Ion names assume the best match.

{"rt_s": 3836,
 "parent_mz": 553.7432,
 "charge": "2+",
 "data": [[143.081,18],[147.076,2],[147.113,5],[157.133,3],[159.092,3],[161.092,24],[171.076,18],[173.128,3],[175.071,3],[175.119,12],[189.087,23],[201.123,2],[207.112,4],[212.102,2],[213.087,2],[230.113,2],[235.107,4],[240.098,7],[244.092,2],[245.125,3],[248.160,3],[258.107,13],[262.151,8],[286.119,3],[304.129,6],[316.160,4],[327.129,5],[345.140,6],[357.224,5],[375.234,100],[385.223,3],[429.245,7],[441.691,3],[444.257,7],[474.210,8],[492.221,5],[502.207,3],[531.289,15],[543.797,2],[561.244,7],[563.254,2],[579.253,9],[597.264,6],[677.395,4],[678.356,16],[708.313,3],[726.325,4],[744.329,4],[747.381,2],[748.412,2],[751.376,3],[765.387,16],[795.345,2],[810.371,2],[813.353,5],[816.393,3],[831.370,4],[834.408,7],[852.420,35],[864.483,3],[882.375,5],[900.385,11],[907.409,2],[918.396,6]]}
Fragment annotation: 175.119 [y1+ +R]; 262.151 [y2+ +S]; 375.234 [y3+ +L]; 597.264 [y5+ +SC[+31.9898]]; 744.329 [y6+ +F]; 831.370 [y7+ +S]; 918.396 [y8+ +S]; 189.087 [b2+ +ST]; 245.125 [y2-NH3+]; 357.224 [y3-H2O+]; 492.221 [y4-H2O+]; 579.253 [y5-H2O+]; 726.325 [y6-H2O+]; 813.353 [y7-H2O+]; 900.385 [y8-H2O+]; 171.076 [b2-H2O+]; 258.107 [b3-H2O+]; 345.140 [b4-H2O+]; 161.092 [a2+]; 147.076 [internal SS-CO]; 173.128 [internal LS-CO]; 175.071 [internal SS]; 201.123 [internal LS]; 207.112 [internal SF-CO]; 235.107 [internal SF]
Peptide: STSSFSC[+31.9898]LSR 0.85
PTMs: dioxidation on C7
Calculated mass: 1105.4710 Da
Bonds covered: 7 of 9
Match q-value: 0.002
Neutral mass: 1105.472 Da

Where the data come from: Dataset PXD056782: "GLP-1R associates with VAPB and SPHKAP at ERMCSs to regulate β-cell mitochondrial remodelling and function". The sample was sourced from Rattus norvegicus. The sample: material: beta cell line (insulinoma cells); extract: anti-FLAG co-immunoprecipitate, on-bead tryptic digest. For digestion, trypsin was used. MS2 spectra: HCD, acquired on Q Exactive.